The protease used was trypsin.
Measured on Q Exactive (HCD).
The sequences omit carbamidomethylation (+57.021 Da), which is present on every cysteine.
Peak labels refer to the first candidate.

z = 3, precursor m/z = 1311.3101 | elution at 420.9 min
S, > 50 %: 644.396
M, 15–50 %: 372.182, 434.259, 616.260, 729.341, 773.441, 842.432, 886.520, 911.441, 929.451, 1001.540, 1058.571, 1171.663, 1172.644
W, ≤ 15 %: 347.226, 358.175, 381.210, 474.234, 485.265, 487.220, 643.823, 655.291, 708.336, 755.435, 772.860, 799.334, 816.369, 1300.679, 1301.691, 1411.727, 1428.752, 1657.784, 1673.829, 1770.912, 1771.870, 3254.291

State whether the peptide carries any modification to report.
Modified: yes (oxidation on M11).

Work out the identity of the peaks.
347.226 -> y3+; 434.259 -> y4+; 644.396 -> y6+; 773.441 -> y7+; 886.520 -> y8+; 1001.540 -> y9+; 1058.571 -> y10+; 1171.663 -> y11+; 1300.679 -> y12+; 1428.752 -> y13+; 1673.829 -> y15+; 372.182 -> b4+; 485.265 -> b5+; 729.341 -> b7+; 816.369 -> b8+; 929.451 -> b9+; 1657.784 -> b15+; 1770.912 -> b16+; 755.435 -> y7-H2O+; 1411.727 -> y13-NH3+; 1771.870 -> y31-H2O++; 799.334 -> b8-NH3+; 911.441 -> b9-H2O+; 358.175 -> int. LPM(+15.99); 487.220 -> int. PM(+15.99)LE; 616.260 -> int. PM(+15.99)LEE; 1301.691 -> y12+ isotope

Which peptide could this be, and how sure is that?
1. IGSNLEDSLPM(+15.99)LEELILTCNNMQELGDIEPLSTVK 0.99

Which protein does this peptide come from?
U2A'/phosphoprotein 32 family A C-terminal domain-containing protein (TRIADDRAFT_28604, B3S3U5, Trichoplax adhaerens), residues 79 to 113.